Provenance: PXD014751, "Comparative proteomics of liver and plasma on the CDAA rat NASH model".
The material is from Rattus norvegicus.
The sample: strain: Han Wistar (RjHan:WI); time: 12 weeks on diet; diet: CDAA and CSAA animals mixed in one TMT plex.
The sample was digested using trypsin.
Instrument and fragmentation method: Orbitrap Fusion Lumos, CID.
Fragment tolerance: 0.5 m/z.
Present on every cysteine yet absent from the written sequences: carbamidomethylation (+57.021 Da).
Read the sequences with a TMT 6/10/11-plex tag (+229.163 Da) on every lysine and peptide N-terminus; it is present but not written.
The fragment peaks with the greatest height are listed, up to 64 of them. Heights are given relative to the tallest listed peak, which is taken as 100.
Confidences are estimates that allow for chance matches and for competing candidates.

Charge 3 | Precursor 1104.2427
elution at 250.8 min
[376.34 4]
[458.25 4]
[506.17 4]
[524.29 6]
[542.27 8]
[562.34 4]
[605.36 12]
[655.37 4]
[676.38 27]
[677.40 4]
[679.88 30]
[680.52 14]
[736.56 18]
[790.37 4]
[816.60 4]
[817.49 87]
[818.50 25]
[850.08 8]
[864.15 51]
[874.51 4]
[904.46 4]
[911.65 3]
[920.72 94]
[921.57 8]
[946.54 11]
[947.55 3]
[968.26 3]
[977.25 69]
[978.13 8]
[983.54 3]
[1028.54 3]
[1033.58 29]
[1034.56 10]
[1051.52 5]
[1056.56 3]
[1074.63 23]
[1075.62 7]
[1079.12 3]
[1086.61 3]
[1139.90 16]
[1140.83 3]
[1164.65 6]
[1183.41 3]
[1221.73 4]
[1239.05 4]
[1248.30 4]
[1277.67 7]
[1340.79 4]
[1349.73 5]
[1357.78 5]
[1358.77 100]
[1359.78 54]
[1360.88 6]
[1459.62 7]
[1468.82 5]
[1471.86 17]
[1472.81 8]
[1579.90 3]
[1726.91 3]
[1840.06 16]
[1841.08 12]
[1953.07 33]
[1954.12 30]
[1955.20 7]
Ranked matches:
1. EVFAPTSIFQDDFIIPDISEPGTWK	99%
Calculated mass: 3309.7215 Da | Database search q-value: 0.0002 | Order not shown by the fragments: E1-V2, P5-T6, S7-I8, P16-I18, P21-T23
Fragment ions: 376.34 is y1 | 458.25 is b2 | 562.34 is y2 | 605.36 is b3 | 676.38 is b4 | 677.40 is b4 isotope | 679.88 is y10^2 | 736.56 is y11^2 | 790.37 is b12^2 | 817.49 is y5 | 818.50 is y5 isotope | 864.15 is b13^2 | 874.51 is b6 | 911.65 is b14-H2O^2 | 920.72 is b14^2 | 946.54 is y6 | 947.55 is y6 isotope | 968.26 is b15-H2O^2 | 977.25 is b15^2 | 1033.58 is y7 | 1034.56 is y7 isotope | 1056.56 is b8-H2O | 1074.63 is b8 | 1075.62 is b8 isotope | 1139.90 is b18^2 | 1183.41 is b19^2 | 1221.73 is b9 | 1340.79 is y10-H2O | 1349.73 is b10 | 1358.77 is y10 | 1359.78 is y10 isotope | 1471.86 is y11 | 1472.81 is y11 isotope | 1579.90 is b12 | 1726.91 is b13 | 1840.06 is b14 | 1841.08 is b14 isotope | 1953.07 is b15 | 1954.12 is b15 isotope